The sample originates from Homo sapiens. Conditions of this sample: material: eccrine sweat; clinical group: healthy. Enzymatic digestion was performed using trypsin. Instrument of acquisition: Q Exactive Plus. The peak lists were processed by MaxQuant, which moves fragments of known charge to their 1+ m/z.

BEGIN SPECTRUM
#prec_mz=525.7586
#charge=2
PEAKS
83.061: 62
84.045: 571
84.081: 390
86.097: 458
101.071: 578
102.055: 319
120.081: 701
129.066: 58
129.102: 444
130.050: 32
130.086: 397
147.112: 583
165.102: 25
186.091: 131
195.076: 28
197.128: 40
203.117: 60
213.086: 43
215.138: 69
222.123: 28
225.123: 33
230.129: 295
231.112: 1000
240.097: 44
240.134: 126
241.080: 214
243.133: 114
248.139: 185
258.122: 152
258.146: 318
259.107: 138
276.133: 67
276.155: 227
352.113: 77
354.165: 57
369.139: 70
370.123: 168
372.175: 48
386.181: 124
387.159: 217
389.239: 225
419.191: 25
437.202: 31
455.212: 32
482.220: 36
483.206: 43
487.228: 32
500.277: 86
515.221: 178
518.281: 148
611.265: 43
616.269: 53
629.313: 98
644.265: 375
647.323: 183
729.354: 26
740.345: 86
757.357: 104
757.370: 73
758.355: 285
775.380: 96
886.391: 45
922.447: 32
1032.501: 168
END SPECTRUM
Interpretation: KGAM[Oxidation]EELEK
Certainty: almost certain, 99%
Modified residues: oxidation on M4
Mass error: -3.5 ppm
Intensity explained: 47%
Bonds covered: 5 of 8
Neutral mass: 1049.503 Da
Residues whose order the peaks leave open: K1-M4
Marked peaks: 84.045 = imm E-H2O | 84.081 = imm K-NH3 | 86.097 = imm L/I | 102.055 = imm E | 129.102 = y1-H2O | 130.086 = y1-NH3 | 147.112 = y1 | 240.134 = b3-NH3 | 258.146 = y2-H2O | 276.155 = y2 | 354.165 = int(EEL-H2O) | 372.175 = int(EEL) | 386.181 = b4-H2O | 389.239 = y3 | 518.281 = y4 | 629.313 = y5-H2O | 644.265 = b6-H2O | 647.323 = y5 | 757.357 = b7-H2O | 886.391 = b8-H2O